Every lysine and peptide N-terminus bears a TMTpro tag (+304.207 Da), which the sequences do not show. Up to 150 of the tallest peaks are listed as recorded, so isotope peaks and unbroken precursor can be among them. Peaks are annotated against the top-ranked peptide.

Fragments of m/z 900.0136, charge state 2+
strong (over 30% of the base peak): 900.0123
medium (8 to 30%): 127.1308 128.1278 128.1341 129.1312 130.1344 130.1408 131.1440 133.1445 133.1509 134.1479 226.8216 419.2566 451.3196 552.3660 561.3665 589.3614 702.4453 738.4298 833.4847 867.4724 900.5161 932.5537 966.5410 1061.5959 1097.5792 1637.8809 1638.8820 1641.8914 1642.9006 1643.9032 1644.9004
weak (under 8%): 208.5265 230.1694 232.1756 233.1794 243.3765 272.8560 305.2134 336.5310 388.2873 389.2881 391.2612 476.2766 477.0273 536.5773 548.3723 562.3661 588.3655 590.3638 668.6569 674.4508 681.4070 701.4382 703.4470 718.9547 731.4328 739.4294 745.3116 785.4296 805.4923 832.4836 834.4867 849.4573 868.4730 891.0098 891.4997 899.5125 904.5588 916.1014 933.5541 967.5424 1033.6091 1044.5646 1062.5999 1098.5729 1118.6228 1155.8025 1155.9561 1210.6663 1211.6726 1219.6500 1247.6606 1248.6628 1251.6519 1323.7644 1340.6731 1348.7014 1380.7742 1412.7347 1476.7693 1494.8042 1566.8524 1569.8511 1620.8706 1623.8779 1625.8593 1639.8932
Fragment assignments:
127.1308 tag reporter
128.1278 tag reporter
128.1341 tag reporter
129.1312 tag reporter
130.1344 tag reporter
130.1408 tag reporter
131.1440 tag reporter
133.1445 tag reporter
133.1509 tag reporter
134.1479 tag reporter
305.2134 whole tag
391.2612 a1
419.2566 b1
451.3196 y1
476.2766 b2
552.3660 y2
561.3665 a3
562.3661 a3 isotope
589.3614 b3
590.3638 b3 isotope
674.4508 a4
681.4070 y3
702.4453 b4
703.4470 b4 isotope
738.4298 y4
739.4294 y4 isotope
805.4923 a5
833.4847 b5
834.4867 b5 isotope
849.4573 y5-H2O
867.4724 y5
868.4730 y5 isotope
891.0098 precursor-H2O++
891.4997 precursor-NH3++
900.0123 precursor++
900.5161 precursor++ isotope
904.5588 a6
932.5537 b6
933.5541 b6 isotope
966.5410 y6
967.5424 y6 isotope
1044.5646 b7-NH3
1061.5959 b7
1062.5999 b7 isotope
1097.5792 y7
1098.5729 y7 isotope
1118.6228 b8
1210.6663 y8
1211.6726 y8 isotope
1247.6606 b9
1248.6628 b9 isotope
1348.7014 b10
1380.7742 y10
Putative peptide: NGLLMVEGETK
Posterior probability: 99%
Modified residues: only the fixed ones
Formula: C66[13C]14H137N15[15N]4O24S
Explained intensity: 79%
Backbone bonds with an ion: 10 of 10
Species: Bdellovibrio bacteriovorus
Precursor neutral mass: 1798.013 Da

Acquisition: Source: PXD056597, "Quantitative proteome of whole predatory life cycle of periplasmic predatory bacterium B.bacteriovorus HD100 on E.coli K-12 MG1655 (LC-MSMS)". The analysed material came from Bdellovibrio bacteriovorus HD100. The peptides result from digestion with trypsin. MS instrument: Orbitrap Fusion Lumos.